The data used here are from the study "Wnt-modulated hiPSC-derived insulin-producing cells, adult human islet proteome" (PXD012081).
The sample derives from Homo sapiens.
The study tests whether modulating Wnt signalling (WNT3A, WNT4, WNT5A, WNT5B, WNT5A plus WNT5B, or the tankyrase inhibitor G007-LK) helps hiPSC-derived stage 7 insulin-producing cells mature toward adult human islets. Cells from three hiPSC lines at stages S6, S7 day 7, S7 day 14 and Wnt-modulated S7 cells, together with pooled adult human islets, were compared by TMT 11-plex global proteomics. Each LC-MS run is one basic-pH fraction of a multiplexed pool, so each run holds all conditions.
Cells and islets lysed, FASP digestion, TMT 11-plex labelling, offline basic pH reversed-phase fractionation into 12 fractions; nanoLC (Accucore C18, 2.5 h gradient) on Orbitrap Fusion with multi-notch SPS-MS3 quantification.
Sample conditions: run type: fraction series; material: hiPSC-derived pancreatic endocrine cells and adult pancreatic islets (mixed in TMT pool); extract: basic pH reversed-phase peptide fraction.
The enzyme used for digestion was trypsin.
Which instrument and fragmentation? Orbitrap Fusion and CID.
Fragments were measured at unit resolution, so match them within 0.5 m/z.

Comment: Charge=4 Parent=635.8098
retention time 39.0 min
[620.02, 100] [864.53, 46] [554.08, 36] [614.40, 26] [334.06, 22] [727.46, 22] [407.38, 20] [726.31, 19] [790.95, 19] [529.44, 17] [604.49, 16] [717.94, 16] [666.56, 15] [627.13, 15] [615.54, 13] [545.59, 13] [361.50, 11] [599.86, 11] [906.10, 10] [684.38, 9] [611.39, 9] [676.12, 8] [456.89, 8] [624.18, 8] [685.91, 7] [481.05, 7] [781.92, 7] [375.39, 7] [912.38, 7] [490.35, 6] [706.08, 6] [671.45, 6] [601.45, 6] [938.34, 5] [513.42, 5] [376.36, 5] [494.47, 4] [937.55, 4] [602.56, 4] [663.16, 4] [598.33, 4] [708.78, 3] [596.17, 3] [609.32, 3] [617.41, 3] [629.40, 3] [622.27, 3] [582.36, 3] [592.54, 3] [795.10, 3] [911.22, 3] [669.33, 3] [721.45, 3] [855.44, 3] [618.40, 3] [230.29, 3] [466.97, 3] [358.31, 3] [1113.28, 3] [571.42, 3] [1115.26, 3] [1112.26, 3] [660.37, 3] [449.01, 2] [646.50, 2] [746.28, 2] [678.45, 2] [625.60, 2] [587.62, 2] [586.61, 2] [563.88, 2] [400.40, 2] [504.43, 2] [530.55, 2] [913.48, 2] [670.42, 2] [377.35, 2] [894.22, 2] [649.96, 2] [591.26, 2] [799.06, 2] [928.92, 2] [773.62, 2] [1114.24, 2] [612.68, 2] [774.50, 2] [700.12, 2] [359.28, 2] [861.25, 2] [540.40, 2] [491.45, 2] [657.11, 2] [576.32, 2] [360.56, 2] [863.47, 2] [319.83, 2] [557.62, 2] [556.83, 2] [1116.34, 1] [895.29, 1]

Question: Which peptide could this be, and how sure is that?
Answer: [TMT6plex]-AVEHM[Oxidation]FETEDGSK[TMT6plex]DEWR (99%)

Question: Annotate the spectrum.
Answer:
ion	m/z
y2	361.50
y3	490.35
y7 2+	554.08
y8 2+	611.39
y9 2+	676.12
y10 2+	726.31
y11 2+	790.95
y12 2+	864.53
b2	400.40
b3	529.44
b4	666.56
b4 2+	334.06
b5 2+	407.38
b7 2+	545.59
y13-H2O 3+	620.02
y3 M+1	491.45
b3 M+1	530.55

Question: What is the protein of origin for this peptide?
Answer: Spindlin-1 (SPIN1, Q9Y657), residues 136 to 152.

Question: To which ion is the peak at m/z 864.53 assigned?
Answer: The identity of the m/z 864.53 peak is y12 2+: the last 12 residues (FETEDGSKDEWR), charge 2+.

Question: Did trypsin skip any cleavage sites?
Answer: The chain stayed uncut after K13, which makes 1.

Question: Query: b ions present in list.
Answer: b2, b3, b4, b5 and b7.